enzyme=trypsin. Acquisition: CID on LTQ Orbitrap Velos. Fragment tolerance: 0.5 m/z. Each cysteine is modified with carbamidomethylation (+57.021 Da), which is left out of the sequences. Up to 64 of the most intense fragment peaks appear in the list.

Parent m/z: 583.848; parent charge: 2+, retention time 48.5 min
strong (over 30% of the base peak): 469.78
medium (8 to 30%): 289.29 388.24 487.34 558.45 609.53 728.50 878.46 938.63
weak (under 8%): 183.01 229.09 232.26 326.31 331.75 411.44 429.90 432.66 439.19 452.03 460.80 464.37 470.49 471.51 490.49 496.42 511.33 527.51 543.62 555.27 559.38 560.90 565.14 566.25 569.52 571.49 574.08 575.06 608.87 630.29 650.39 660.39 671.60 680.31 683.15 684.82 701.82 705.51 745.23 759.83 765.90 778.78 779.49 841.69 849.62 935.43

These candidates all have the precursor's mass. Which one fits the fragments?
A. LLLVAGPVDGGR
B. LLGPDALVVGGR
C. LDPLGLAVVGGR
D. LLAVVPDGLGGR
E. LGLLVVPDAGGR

C = LDPLGLAVVGGR.

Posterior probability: 99%
Fragment matches: y2 +GR (232.26), y3 +G (289.29), y4 +V (388.24), y5 +V (487.34), y6 +A (558.45), y7 +L (671.60), y8 +G (728.50), y10 +PL (938.63), y10^2 (469.78), b4 (439.19), b5 +G (496.42), b6 +L (609.53), b7 +A (680.31), b8 +V (779.49), b9 +V (878.46), b10 +G (935.43), y6 13C (559.38)